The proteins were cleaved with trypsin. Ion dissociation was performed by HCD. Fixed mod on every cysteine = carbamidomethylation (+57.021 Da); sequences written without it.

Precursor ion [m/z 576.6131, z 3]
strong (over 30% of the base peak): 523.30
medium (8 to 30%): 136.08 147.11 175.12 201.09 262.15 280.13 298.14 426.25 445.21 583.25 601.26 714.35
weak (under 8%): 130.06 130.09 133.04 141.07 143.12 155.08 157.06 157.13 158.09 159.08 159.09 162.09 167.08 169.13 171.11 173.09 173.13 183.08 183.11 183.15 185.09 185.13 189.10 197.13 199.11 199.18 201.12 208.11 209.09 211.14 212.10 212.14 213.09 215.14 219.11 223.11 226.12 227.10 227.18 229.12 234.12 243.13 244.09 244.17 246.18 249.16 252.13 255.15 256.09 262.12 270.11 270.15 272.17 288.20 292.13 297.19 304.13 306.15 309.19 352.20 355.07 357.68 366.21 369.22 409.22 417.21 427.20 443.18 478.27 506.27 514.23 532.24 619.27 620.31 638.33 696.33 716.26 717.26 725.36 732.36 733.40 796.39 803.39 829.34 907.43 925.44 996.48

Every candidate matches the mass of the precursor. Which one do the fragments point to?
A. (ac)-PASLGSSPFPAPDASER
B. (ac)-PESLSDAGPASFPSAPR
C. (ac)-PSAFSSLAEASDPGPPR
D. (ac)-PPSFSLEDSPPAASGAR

(ac)-PSAFSSLAEASDPGPPR, choice C.

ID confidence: 99%
Labelled peaks:
- internal-SA-H2O, 141.07
- internal-PG, 155.08
- internal-LA-CO, 157.13
- y1-NH3, 158.09
- internal-SA, 159.08
- internal-AE-CO, 173.09
- internal-SL-CO, 173.13
- y1, 175.12
- internal-AE-H2O, 183.08
- internal-SL-H2O, 183.11
- internal-DP-CO, 185.09
- internal-LA, 185.13
- a2, 199.11
- internal-AE, 201.09
- internal-SL, 201.12
- b2-H2O, 209.09
- internal-DP, 213.09
- internal-AF, 219.11
- b2, 227.10
- internal-PGP, 252.13
- y2-NH3, 255.15
- y5++, 262.15
- internal-DPG, 270.11
- a3, 270.15
- y2, 272.17
- b3-H2O, 280.13
- b3, 298.14
- internal-SAF, 306.15
- y3-NH3, 352.20
- y3, 369.22
- y4-NH3, 409.22
- a4, 417.21
- y4, 426.25
- b4-H2O, 427.20
- b4, 445.21
- y5-NH3, 506.27
- b5-H2O, 514.23
- y5, 523.30
- b5, 532.24
- b6-H2O, 601.26
- b6, 619.27
- y6-H2O, 620.31
- y6, 638.33
- b7-H2O, 714.35
- y7, 725.36
- b7, 732.36
- y8, 796.39
- b8, 803.39
- y9-H2O, 907.43
- y9, 925.44
- y10, 996.48